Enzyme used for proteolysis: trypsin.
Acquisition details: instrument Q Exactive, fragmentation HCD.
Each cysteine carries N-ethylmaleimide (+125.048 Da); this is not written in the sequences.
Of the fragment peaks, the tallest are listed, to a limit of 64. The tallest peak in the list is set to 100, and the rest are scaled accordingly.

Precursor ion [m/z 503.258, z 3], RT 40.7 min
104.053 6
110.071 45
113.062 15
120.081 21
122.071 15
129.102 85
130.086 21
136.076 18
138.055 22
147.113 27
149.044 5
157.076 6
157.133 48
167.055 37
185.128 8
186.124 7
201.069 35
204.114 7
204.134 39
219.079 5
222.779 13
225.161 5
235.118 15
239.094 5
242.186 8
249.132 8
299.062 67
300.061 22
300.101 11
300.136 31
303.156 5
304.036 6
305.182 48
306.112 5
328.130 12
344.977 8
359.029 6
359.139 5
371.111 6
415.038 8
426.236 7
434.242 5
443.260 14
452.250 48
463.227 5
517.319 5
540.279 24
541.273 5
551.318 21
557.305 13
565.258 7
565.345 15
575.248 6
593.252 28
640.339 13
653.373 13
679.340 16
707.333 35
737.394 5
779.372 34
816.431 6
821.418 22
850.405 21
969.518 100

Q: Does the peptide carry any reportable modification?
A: Negative.

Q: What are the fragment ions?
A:
129.102,y1-H2O
305.182,y3
452.250,y4
204.134,y2
779.372,y6
147.113,y1
540.279,b5-NH3
850.405,y7
551.318,y5
120.081,immonium F
130.086,y1-NH3
443.260,b4
640.339,b6-H2O
557.305,b5
242.186,b2
426.236,b4-NH3
186.124,y2-H2O
434.242,y4-H2O
225.161,b2-NH3

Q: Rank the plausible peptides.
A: KLSNNTACVFTGK
Probability: 0.99